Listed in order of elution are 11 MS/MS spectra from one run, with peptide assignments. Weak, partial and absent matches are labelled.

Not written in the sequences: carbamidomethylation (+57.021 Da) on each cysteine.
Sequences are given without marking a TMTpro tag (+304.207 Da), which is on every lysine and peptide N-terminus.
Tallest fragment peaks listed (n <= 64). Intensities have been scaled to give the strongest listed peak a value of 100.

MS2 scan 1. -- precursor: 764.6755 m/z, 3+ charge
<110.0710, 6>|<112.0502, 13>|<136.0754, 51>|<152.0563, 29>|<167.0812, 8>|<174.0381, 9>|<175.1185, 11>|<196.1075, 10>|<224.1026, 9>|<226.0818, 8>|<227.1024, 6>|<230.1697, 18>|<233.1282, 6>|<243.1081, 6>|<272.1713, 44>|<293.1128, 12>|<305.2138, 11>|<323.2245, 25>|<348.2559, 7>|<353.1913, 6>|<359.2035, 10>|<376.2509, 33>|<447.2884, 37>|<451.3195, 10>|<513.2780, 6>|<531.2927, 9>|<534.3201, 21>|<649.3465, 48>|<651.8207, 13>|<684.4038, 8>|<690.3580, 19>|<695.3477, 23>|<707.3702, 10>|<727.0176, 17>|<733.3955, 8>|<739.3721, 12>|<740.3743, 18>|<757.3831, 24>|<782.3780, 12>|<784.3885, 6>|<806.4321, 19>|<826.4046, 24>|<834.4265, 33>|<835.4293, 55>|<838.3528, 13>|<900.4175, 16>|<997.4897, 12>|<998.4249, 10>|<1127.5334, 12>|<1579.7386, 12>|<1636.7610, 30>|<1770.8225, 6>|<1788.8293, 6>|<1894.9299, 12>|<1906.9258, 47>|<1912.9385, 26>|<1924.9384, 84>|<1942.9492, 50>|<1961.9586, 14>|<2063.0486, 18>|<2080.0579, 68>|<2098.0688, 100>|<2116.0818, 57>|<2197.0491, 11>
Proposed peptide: AASDGQYENQS(+79.97)PEATSPR
Est. probability: 0.98
Residues the ladder does not order: G5-Q6, E8-S11, P12-E13, A14-T15
Marked peaks: 136.0754 -> immonium Y, 175.1185 -> y(1), 272.1713 -> y(2), 305.2138 -> cleaved tag, 348.2559 -> a(1), 359.2035 -> y(3), 376.2509 -> b(1), 447.2884 -> b(2), 513.2780 -> y(5)-H2O, 531.2927 -> y(5), 534.3201 -> b(3), 649.3465 -> b(4), 739.3721 -> y(7)-H2O, 757.3831 -> y(7), 806.4321 -> a(6), 826.4046 -> y(8)-H3PO4, 834.4265 -> b(6), 997.4897 -> b(7)

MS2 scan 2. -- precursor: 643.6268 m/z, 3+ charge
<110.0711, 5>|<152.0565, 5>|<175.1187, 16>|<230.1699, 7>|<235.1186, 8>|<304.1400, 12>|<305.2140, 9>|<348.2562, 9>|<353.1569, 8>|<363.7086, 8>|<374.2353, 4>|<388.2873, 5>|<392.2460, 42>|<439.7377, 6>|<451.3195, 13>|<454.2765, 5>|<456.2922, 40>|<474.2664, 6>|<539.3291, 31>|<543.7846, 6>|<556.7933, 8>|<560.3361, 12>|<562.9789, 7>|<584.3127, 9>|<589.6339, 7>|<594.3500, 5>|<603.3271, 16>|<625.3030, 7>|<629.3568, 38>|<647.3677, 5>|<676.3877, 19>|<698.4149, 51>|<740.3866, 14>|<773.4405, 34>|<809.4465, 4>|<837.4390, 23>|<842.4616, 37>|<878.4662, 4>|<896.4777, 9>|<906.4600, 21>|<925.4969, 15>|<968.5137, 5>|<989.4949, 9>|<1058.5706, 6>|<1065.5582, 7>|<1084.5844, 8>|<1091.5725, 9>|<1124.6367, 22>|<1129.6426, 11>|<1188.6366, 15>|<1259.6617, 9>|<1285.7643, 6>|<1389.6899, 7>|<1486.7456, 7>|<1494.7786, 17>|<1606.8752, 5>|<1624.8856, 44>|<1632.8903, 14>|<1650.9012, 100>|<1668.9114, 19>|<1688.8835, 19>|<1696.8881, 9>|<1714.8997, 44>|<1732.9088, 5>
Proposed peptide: SPAS(+79.97)PTS(+79.97)PHM(+15.99)PALR
Est. probability: 0.80
Not ruled out: SPASPT(+79.97)S(+79.97)PHM(+15.99)PALR (0.15)
Positional isomers that this scan does not fully resolve.
Marked peaks for the first candidate: 110.0711 -> immonium H, 175.1187 -> y(1), 305.2140 -> cleaved tag, 392.2460 -> b(1), 456.2922 -> y(4), 539.3291 -> y(5)-CH4SO, 560.3361 -> b(3), 603.3271 -> y(5), 629.3568 -> b(4)-H3PO4, 676.3877 -> y(6)-CH4SO, 740.3866 -> y(6), 773.4405 -> y(7)-CH4SO, 837.4390 -> y(7), 906.4600 -> y(8)-H3PO4

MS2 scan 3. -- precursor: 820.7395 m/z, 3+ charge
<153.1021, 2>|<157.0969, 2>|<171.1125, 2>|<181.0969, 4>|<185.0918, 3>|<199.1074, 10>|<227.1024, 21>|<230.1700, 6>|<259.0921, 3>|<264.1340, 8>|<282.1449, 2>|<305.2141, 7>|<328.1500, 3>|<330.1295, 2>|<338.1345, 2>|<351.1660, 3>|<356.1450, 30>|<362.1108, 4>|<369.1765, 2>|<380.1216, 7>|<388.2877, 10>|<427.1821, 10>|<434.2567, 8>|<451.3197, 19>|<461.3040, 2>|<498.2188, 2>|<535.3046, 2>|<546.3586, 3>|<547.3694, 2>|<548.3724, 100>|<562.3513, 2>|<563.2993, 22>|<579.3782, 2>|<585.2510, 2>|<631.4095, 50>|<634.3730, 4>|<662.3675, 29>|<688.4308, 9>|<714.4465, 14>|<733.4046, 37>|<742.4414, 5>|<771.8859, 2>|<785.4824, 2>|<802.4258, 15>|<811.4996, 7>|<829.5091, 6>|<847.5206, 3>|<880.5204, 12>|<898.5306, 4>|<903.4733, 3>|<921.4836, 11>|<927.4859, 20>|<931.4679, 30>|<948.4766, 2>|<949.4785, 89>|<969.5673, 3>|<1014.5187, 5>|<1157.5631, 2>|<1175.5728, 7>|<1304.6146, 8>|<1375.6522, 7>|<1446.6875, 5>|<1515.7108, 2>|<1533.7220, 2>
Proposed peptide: EEVASEPEEAASPTT(+79.97)PK
Est. probability: 0.95
Residues the ladder does not order: S5-E6, P7-E8, P13-T15
Marked peaks: 157.0969 -> internal SP-CO, 171.1125 -> internal VA, 181.0969 -> internal PT-H2O, 185.0918 -> internal SP, 199.1074 -> internal PT, 227.1024 -> internal EP, 259.0921 -> internal EE, 305.2141 -> cleaved tag, 330.1295 -> internal EEA, 338.1345 -> internal EPE-H2O, 356.1450 -> internal EPE, 362.1108 -> internal PTT(+79.97)-H2O, 380.1216 -> internal PTT(+79.97), 427.1821 -> internal PEEA, 434.2567 -> b(1), 451.3197 -> y(1), 498.2188 -> internal PEEAA, 535.3046 -> a(2), 548.3724 -> y(2), 563.2993 -> b(2), 585.2510 -> internal PEEAAS, 631.4095 -> y(3)-H3PO4, 634.3730 -> a(3), 662.3675 -> b(3), 733.4046 -> b(4), 802.4258 -> b(5)-H2O, 829.5091 -> y(5)-H3PO4, 921.4836 -> a(6), 927.4859 -> y(5), 931.4679 -> b(6)-H2O, 949.4785 -> b(6), 1014.5187 -> y(6), 1157.5631 -> b(8)-H2O, 1175.5728 -> b(8), 1304.6146 -> b(9), 1375.6522 -> b(10), 1446.6875 -> b(11), 1515.7108 -> b(12)-H2O, 1533.7220 -> b(12)

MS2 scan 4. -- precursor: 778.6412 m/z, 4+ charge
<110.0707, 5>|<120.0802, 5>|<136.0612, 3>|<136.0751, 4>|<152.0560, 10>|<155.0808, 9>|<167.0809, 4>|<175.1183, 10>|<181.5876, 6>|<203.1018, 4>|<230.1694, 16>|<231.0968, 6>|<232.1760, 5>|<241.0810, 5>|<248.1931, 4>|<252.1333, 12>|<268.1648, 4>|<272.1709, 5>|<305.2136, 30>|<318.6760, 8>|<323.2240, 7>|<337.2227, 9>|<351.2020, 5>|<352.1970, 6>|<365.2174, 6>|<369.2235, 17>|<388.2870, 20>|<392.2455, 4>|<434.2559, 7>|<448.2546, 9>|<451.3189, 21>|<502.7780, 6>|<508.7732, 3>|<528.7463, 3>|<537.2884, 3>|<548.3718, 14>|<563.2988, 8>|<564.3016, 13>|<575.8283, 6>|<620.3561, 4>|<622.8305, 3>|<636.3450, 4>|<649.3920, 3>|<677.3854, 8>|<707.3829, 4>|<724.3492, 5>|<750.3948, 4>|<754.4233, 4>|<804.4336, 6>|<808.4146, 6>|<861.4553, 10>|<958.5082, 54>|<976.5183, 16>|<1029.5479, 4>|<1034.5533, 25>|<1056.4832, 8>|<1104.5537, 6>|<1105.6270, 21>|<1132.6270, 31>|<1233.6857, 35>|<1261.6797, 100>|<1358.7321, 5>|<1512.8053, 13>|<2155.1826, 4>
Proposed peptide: RTPSNSSVQPPGLTEEAPGPAS(+79.97)PTPPR
Est. probability: 0.55
Not ruled out: RTPSNSSVQPPGLTEEAPGPASPT(+79.97)PPR (0.40)
Positional isomers that this scan does not fully resolve.
Marked peaks for the first candidate: 155.0808 -> internal PG, 175.1183 -> y(1), 203.1018 -> internal TE-CO, 231.0968 -> internal TE, 252.1333 -> internal PPG, 268.1648 -> internal PGL, 272.1709 -> y(2), 305.2136 -> cleaved tag, 318.6760 -> y(6)-H3PO4^2, 352.1970 -> y(3)-NH3, 365.2174 -> b(4)-NH3^2, 369.2235 -> y(3), 508.7732 -> b(7)-H2O^2, 528.7463 -> y(10)^2, 622.8305 -> b(9)-NH3^2, 636.3450 -> y(6)-H3PO4, 707.3829 -> y(7)-H3PO4, 804.4336 -> y(8)-H3PO4, 861.4553 -> y(9)-H3PO4, 958.5082 -> y(10)-H3PO4, 1029.5479 -> y(11)-H3PO4, 1034.5533 -> b(7), 1056.4832 -> y(10), 1233.6857 -> a(9), 1261.6797 -> b(9), 1358.7321 -> b(10), 1512.8053 -> b(12)

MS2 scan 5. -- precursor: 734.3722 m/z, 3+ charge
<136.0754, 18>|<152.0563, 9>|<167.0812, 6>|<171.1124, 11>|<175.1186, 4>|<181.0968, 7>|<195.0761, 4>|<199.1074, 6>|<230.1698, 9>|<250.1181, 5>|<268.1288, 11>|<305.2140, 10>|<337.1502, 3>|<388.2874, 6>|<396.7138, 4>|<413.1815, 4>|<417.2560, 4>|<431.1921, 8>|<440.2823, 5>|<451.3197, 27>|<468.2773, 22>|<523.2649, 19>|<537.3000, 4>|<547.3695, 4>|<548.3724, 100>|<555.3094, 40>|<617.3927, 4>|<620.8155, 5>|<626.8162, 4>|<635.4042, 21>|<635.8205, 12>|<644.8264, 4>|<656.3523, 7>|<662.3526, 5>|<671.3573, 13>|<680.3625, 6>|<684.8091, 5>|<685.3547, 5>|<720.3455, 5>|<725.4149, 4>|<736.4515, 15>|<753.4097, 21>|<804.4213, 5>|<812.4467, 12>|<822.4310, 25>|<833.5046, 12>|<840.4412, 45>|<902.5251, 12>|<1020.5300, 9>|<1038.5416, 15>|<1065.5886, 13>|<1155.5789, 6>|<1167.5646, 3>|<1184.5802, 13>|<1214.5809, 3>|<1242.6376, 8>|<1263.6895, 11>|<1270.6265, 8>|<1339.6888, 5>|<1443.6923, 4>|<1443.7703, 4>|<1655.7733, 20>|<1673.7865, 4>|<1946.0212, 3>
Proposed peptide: YSPTSPTYS(+79.97)PTSPK
Est. probability: 0.99
Residues the ladder does not order: P3-T4, P6-T7, Y8-S9
Marked peaks: 136.0754 -> immonium Y, 171.1124 -> internal PT-CO, 181.0968 -> internal PT-H2O, 199.1074 -> internal PT, 305.2140 -> cleaved tag, 417.2560 -> y(5)^2, 440.2823 -> a(1), 451.3197 -> y(1), 468.2773 -> b(1), 537.3000 -> b(2)-H2O, 548.3724 -> y(2), 555.3094 -> b(2), 617.3927 -> y(3)-H2O, 635.4042 -> y(3), 725.4149 -> a(4), 736.4515 -> y(4), 753.4097 -> b(4), 812.4467 -> a(5), 822.4310 -> b(5)-H2O, 833.5046 -> y(5), 840.4412 -> b(5), 902.5251 -> y(6)-H3PO4, 1020.5300 -> b(7)-H2O, 1038.5416 -> b(7), 1065.5886 -> y(7)-H3PO4, 1263.6895 -> y(9)-H3PO4, 1270.6265 -> b(9)-H3PO4

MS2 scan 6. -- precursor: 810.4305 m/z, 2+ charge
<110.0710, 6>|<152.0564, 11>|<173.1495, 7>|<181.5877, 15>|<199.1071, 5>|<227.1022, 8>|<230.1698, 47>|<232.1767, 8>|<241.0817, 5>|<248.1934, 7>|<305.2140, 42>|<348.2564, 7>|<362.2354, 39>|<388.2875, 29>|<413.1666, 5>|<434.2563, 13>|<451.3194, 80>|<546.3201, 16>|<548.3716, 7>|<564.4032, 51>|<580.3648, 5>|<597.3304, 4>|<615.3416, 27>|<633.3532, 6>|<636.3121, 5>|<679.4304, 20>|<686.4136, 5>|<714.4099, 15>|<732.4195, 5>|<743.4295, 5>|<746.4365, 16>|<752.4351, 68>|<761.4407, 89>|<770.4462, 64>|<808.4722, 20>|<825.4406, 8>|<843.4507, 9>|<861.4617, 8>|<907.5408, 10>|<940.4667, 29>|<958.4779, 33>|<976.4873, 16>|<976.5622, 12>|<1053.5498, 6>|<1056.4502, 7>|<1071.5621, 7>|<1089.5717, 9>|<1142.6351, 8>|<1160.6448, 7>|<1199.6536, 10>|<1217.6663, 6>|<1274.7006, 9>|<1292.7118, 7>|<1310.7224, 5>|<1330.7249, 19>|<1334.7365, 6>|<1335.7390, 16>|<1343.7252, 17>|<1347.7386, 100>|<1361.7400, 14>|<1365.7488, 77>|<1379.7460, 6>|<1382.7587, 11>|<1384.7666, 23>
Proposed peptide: GPSS(+79.97)VEDIK
Est. probability: 0.99
Residues the ladder does not order: P2-S3
Marked peaks: 305.2140 -> cleaved tag, 362.2354 -> b(1), 451.3194 -> y(1), 546.3201 -> b(3), 564.4032 -> y(2), 615.3416 -> b(4)-H3PO4, 679.4304 -> y(3), 714.4099 -> b(5)-H3PO4, 761.4407 -> precursor-H3PO4^2, 808.4722 -> y(4), 843.4507 -> b(6)-H3PO4, 907.5408 -> y(5), 958.4779 -> b(7)-H3PO4, 976.5622 -> y(6)-H3PO4, 1056.4502 -> b(7), 1071.5621 -> b(8)-H3PO4, 1160.6448 -> y(8)-H3PO4

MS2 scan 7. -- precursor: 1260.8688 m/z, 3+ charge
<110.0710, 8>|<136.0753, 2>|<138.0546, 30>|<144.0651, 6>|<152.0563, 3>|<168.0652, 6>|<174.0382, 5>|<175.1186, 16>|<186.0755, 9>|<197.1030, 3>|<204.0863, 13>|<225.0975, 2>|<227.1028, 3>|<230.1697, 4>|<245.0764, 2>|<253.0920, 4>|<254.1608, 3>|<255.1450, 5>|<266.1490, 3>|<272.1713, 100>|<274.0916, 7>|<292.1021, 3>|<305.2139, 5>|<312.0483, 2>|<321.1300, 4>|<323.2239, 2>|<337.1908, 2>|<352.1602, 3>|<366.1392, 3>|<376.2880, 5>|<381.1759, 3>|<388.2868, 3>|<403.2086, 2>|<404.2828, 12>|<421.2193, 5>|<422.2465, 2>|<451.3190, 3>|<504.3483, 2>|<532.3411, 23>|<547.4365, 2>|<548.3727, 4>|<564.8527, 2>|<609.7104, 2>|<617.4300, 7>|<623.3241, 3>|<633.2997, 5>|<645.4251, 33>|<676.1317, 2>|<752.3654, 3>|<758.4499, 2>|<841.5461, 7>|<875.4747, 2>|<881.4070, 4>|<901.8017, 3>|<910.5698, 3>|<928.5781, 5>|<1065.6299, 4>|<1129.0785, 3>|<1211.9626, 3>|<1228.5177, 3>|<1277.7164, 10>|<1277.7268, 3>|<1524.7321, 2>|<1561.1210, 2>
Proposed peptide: VQIPVSHPDPEPVS(+79.97)DNEDDS(+79.97)YDEEVHDPR
Est. probability: 0.85
Residues the ladder does not order: P4-V5, P8-D9, P10-D22, V25-D27
Marked peaks: 110.0710 -> immonium H, 136.0753 -> immonium Y, 175.1186 -> y(1), 197.1030 -> internal SH-CO, 225.0975 -> internal SH, 227.1028 -> internal PE, 245.0764 -> internal ED, 253.0920 -> internal HD, 254.1608 -> y(2)-H2O, 255.1450 -> y(2)-NH3, 272.1713 -> y(2), 305.2139 -> cleaved tag, 352.1602 -> internal VHD, 376.2880 -> a(1), 404.2828 -> b(1), 421.2193 -> internal PVSH, 504.3483 -> a(2), 532.3411 -> b(2), 617.4300 -> a(3), 623.3241 -> y(5), 633.2997 -> internal PVSHPD, 645.4251 -> b(3), 752.3654 -> y(6), 841.5461 -> b(5), 881.4070 -> y(7), 910.5698 -> b(6)-H2O, 928.5781 -> b(6), 1065.6299 -> b(7), 1228.5177 -> y(10)-H3PO4, 1277.7164 -> b(9)

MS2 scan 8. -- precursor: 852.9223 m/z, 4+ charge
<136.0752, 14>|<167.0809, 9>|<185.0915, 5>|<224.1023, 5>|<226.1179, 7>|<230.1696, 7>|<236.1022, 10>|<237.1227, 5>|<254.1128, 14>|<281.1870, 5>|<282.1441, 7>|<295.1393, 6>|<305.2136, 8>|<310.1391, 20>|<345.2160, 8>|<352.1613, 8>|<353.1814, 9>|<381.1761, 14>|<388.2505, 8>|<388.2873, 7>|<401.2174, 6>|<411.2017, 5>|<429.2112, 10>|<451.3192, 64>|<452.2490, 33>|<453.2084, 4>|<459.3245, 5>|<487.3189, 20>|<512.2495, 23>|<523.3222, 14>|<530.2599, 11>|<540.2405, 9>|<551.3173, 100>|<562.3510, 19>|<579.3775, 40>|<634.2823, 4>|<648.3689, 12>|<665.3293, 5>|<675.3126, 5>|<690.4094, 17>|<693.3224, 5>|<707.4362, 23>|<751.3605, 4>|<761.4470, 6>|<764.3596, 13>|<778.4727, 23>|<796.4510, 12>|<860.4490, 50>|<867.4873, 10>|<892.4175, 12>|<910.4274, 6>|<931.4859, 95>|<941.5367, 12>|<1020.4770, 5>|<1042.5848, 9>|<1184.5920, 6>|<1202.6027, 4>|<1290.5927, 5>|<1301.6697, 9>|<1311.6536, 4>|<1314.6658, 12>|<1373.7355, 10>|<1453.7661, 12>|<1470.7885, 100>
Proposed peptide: M(+15.99)VPPDAPSSVSTGS(+79.97)PQPPSFTYAQQK
Est. probability: 0.75
Not ruled out: M(+15.99)VPPDAPSSVS(+79.97)TGSPQPPSFTYAQQK (0.15); M(+15.99)VPPDAPSSVST(+79.97)GSPQPPSFTYAQQK (0.10)
Positional isomers that this scan does not fully resolve.
Marked peaks for the first candidate: 136.0752 -> immonium Y, 167.0809 -> internal PS-H2O, 185.0915 -> internal PS, 226.1179 -> internal PQ, 282.1441 -> internal PPS, 305.2136 -> cleaved tag, 310.1391 -> internal PPD, 381.1761 -> internal PPDA, 429.2112 -> internal PPSF, 451.3192 -> y(1), 452.2490 -> b(1), 487.3189 -> b(2)-CH4SO, 523.3222 -> a(2), 530.2599 -> internal PPSFT, 551.3173 -> b(2), 562.3510 -> y(2)-NH3, 579.3775 -> y(2), 648.3689 -> b(3), 690.4094 -> y(3)-NH3, 693.3224 -> internal PPSFTY, 707.4362 -> y(3), 761.4470 -> y(4)-NH3, 778.4727 -> y(4), 796.4510 -> b(5)-CH4SO, 860.4490 -> b(5), 867.4873 -> b(6)-CH4SO, 931.4859 -> b(6), 941.5367 -> y(5), 1042.5848 -> y(6), 1184.5920 -> b(9)-H2O, 1202.6027 -> b(9), 1301.6697 -> b(10), 1373.7355 -> y(9), 1453.7661 -> y(10)-NH3, 1470.7885 -> y(10)

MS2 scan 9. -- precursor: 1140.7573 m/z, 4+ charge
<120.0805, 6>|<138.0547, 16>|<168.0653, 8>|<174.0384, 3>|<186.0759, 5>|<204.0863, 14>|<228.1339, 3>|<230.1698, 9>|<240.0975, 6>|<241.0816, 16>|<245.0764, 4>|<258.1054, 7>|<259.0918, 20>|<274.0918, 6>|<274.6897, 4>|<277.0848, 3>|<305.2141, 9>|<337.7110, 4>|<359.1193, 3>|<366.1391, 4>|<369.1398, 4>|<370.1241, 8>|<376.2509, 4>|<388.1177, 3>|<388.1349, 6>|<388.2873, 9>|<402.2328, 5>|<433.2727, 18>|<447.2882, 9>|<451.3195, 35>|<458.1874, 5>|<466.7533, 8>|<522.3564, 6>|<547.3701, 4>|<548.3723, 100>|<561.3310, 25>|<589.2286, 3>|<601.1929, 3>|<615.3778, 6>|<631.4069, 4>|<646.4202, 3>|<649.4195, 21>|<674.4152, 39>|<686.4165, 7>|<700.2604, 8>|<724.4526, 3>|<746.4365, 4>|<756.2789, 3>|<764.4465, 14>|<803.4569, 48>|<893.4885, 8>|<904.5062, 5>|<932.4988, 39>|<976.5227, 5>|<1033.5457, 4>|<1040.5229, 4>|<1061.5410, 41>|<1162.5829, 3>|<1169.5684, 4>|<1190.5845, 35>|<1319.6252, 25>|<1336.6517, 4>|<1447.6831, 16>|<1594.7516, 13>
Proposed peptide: QQLEEEEEQFSGVQMDENVLNANS(+79.97)EEEM(+15.99)EDTPK
Est. probability: 0.60
Not ruled out: QQLEEEEEQFS(+79.97)GVQMDENVLNANSEEEM(+15.99)EDTPK (0.40)
Positional isomers that this scan does not fully resolve.
Marked peaks for the first candidate: 120.0805 -> immonium F, 228.1339 -> internal VQ, 241.0816 -> internal EE-H2O, 245.0764 -> internal DE, 259.0918 -> internal EE, 274.6897 -> y(2)^2, 277.0848 -> internal EM(+15.99), 305.2141 -> cleaved tag, 359.1193 -> internal DEN, 370.1241 -> internal EEE-H2O, 388.1349 -> internal EEE, 433.2727 -> b(1), 451.3195 -> y(1), 458.1874 -> internal DENV, 548.3723 -> y(2), 561.3310 -> b(2), 631.4069 -> y(3)-H2O, 646.4202 -> a(3), 649.4195 -> y(3), 674.4152 -> b(3), 746.4365 -> y(4)-H2O, 764.4465 -> y(4), 803.4569 -> b(4), 893.4885 -> y(5), 904.5062 -> a(5), 932.4988 -> b(5), 976.5227 -> y(6)-CH4SO, 1033.5457 -> a(6), 1040.5229 -> y(6), 1061.5410 -> b(6), 1162.5829 -> a(7), 1169.5684 -> y(7), 1190.5845 -> b(7), 1319.6252 -> b(8), 1447.6831 -> b(9), 1594.7516 -> b(10)

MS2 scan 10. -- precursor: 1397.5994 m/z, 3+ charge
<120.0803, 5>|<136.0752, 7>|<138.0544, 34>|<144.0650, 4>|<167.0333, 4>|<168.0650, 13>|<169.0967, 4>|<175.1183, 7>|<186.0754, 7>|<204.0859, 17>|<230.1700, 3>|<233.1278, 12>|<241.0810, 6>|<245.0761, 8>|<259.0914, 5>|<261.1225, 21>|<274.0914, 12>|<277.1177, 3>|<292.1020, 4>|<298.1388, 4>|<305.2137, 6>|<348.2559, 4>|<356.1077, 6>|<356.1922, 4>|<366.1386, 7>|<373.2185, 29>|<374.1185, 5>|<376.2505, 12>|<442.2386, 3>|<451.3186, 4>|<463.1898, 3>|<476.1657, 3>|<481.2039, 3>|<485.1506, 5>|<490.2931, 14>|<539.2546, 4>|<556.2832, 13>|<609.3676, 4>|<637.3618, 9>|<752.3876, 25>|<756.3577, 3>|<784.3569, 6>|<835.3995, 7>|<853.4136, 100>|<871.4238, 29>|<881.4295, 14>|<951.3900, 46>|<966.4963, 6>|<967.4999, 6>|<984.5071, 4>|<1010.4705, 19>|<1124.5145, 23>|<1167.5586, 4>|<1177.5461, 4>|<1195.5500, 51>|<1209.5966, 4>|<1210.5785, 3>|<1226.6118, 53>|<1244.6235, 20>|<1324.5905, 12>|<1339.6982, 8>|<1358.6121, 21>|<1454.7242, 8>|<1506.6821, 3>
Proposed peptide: ANFDEENAYFEDEEEDSSNVDLPYIPAENS(+79.97)PTR
Est. probability: 0.99
Residues the ladder does not order: F10-L22, P23-I25, P26-S30, P31-T32
Marked peaks: 120.0803 -> immonium F, 136.0752 -> immonium Y, 169.0967 -> internal PA, 175.1183 -> y(1), 233.1278 -> internal PY-CO, 241.0810 -> internal EE-H2O, 245.0761 -> internal DE, 259.0914 -> internal EE, 261.1225 -> internal PY, 277.1177 -> internal FE, 298.1388 -> internal PAE, 305.2137 -> cleaved tag, 348.2559 -> a(1), 356.1077 -> internal DEE-H2O, 356.1922 -> y(3)-NH3, 373.2185 -> y(3), 374.1185 -> internal DEE, 376.2505 -> b(1), 442.2386 -> y(4)-H3PO4, 490.2931 -> b(2), 556.2832 -> y(5)-H3PO4, 609.3676 -> a(3), 637.3618 -> b(3), 752.3876 -> b(4), 756.3577 -> y(7)-H3PO4, 853.4136 -> y(8)-H3PO4, 881.4295 -> b(5), 951.3900 -> y(8), 966.4963 -> y(9)-H3PO4, 967.4999 -> y(9)-H3PO4 iso1, 1010.4705 -> b(6), 1124.5145 -> b(7), 1167.5586 -> a(8), 1177.5461 -> b(8)-H2O, 1195.5500 -> b(8), 1226.6118 -> y(11)-H3PO4, 1324.5905 -> y(11), 1339.6982 -> y(12)-H3PO4, 1358.6121 -> b(9), 1454.7242 -> y(13)-H3PO4

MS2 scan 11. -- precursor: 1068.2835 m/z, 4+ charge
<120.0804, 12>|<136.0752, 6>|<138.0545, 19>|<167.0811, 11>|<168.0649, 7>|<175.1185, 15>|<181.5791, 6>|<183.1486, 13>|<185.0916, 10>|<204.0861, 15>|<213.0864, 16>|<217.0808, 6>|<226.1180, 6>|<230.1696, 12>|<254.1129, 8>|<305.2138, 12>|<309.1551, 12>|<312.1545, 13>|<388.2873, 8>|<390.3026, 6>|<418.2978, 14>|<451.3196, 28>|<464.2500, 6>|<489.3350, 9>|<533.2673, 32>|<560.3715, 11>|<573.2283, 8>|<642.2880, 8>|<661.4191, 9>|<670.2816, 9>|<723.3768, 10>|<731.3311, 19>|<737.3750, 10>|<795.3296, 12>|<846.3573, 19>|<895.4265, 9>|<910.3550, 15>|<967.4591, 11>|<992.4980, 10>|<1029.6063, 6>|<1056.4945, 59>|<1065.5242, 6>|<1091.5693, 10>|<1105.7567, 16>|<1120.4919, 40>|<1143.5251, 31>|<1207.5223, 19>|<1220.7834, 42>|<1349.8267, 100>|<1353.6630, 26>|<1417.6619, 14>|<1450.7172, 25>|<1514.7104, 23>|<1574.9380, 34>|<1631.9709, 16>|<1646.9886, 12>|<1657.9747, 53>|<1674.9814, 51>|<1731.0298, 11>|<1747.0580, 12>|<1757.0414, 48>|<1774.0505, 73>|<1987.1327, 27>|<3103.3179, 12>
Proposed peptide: LAALKDEPQTVPDVPSFGDS(+79.97)PPLSPIDM(+15.99)DTQER
Est. probability: 0.80
Not ruled out: LAALKDEPQTVPDVPS(+79.97)FGDSPPLSPIDM(+15.99)DTQER (0.20)
Positional isomers that this scan does not fully resolve.
Marked peaks for the first candidate: 120.0804 -> immonium F, 167.0811 -> internal PS-H2O, 175.1185 -> y(1), 185.0916 -> internal PS, 213.0864 -> internal PD, 217.0808 -> internal DT, 226.1180 -> internal PQ, 305.2138 -> cleaved tag, 312.1545 -> internal VPD, 390.3026 -> a(1), 418.2978 -> b(1), 489.3350 -> b(2), 533.2673 -> y(4), 560.3715 -> b(3), 661.4191 -> internal LKD, 731.3311 -> y(6)-CH4SO, 795.3296 -> y(6), 846.3573 -> y(7)-CH4SO, 910.3550 -> y(7), 1056.4945 -> y(9)-CH4SO, 1105.7567 -> b(5), 1120.4919 -> y(9), 1143.5251 -> y(10)-CH4SO, 1207.5223 -> y(10), 1220.7834 -> b(6), 1349.8267 -> b(7), 1353.6630 -> y(12)-CH4SO, 1417.6619 -> y(12), 1450.7172 -> y(13)-CH4SO, 1514.7104 -> y(13), 1574.9380 -> b(9), 1657.9747 -> b(10)-H2O, 1757.0414 -> b(11)-H2O, 1987.1327 -> b(13)

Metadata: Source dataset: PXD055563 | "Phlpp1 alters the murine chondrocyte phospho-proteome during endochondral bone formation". This one is from Mus musculus. Conditions of this sample: material: chondrocytes; extract: phosphopeptide enriched (Fe-NTA); fraction: 02. For digestion, trypsin was used. Acquisition instrument: Orbitrap Fusion Lumos.